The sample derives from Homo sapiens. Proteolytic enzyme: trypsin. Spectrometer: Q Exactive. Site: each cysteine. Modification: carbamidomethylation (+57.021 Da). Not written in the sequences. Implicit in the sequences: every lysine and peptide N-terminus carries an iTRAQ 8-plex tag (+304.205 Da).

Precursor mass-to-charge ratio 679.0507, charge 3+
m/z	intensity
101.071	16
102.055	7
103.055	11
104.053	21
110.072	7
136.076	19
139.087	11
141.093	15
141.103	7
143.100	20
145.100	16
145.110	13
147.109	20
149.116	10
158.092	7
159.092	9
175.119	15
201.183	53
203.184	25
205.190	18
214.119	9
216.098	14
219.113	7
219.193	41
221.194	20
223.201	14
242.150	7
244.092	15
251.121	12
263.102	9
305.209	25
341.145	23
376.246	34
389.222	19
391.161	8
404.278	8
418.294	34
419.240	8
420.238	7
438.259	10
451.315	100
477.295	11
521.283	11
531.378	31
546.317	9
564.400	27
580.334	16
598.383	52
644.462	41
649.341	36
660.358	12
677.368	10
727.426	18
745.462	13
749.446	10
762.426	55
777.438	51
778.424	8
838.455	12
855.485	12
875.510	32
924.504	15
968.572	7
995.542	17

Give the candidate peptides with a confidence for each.
TDGALLVNAMFFK
Assignment confidence: confident

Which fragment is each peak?
y1 451.315, y2 598.383, b2 521.283, b4 649.341, b5 762.426, b6 875.510, int GAL 242.150, int DGA 244.092, imm M 104.053, whole tag 305.209